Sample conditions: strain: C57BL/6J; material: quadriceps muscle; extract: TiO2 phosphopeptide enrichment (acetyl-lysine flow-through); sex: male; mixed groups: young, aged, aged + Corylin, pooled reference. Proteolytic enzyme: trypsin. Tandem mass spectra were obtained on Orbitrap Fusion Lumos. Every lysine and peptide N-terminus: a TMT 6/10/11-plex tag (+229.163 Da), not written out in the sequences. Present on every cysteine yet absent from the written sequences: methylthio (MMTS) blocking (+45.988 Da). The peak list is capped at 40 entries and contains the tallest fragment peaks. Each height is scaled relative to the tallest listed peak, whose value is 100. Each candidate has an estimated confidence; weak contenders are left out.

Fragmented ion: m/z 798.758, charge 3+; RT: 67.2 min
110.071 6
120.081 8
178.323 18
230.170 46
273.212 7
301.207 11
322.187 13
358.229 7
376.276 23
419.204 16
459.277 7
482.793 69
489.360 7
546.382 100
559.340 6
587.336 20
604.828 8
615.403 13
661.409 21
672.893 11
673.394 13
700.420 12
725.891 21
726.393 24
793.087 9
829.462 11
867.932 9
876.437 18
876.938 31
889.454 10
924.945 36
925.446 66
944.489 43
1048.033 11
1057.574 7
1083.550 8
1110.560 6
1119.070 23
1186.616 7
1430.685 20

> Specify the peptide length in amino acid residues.
Length: 17 residues.

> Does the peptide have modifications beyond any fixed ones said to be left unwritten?
Yes. Reportable: deamidation on N7.

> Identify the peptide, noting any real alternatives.
AGTQIEN[Deamidated]IEEDFRDGLK
Posterior probability: 99%

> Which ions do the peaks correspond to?
y1	376.276
y2	489.360
y3	546.382
y4	661.409
y6++	482.793
y8++	604.828
y10++	725.891
b1	301.207
b2	358.229
b3	459.277
b4	587.336
b5	700.420
b6	829.462
b7	944.489
b8	1057.574
b9	1186.616
b11	1430.685
b14++	924.945
a1	273.212
a4	559.340
p-NH3+++	793.087
int DFR	419.204
immonium F	120.081
cleaved tag	230.170
y10++ iso1	726.393
b14++ iso1	925.446

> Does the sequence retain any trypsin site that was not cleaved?
1, located after R13.

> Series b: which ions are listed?
b1, b2, b3, b4, b5, b6, b7, b8, b9, b11 and b14.

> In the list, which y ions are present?
y1, y2, y3, y4, y6, y8 and y10.

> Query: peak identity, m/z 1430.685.
The ion b11 accounts for m/z 1430.685: the first 11 residues (AGTQIENIEED), charge 1+.